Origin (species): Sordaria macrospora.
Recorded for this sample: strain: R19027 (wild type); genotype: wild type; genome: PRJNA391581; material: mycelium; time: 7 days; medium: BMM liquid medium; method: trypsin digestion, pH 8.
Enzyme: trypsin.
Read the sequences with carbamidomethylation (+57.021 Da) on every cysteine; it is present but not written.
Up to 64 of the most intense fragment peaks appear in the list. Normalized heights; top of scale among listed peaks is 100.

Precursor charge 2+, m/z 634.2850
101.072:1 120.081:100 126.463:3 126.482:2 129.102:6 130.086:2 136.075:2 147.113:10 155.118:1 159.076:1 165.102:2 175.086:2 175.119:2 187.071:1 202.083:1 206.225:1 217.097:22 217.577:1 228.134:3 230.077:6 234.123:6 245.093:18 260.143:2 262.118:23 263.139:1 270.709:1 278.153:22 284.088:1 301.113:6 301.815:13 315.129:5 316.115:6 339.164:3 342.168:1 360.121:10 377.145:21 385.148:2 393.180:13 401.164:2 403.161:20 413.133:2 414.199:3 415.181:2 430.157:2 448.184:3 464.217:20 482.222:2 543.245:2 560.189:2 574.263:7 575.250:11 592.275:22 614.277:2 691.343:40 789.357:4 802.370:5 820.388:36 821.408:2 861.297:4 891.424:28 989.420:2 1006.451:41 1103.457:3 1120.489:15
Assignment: FNDAEVQADMK (almost certain)
Modifications: none; Molecular formula: C53H82N14O20S; Species: Sordaria macrospora; Stretches of unproven order: none
Ions assigned: 120.081 imm F, 1006.451 y9, 691.343 y6, 820.388 y7, 891.424 y8, 262.118 b2, 278.153 y2, 592.275 y5, 377.145 b3, 464.217 y4, 245.093 b2-NH3, 1120.489 y10, 393.180 y3, 575.250 y5-NH3, 147.113 y1, 360.121 b3-NH3, 574.263 y5-H2O, 234.123 a2, 316.115 int(DAE), 230.077 int(ND), 301.113 int(NDA), 129.102 y1-H2O, 315.129 int(QAD), 802.370 y7-H2O, 448.184 b4, 228.134 int(VQ), 414.199 int(VQAD), 430.157 int(NDAE), 130.086 y1-NH3, 415.181 int(DAEV), 989.420 y9-NH3, 260.143 y2-H2O, 159.076 int(DA-CO), 187.071 int(DA), 202.083 int(ND-CO), 101.072 imm Q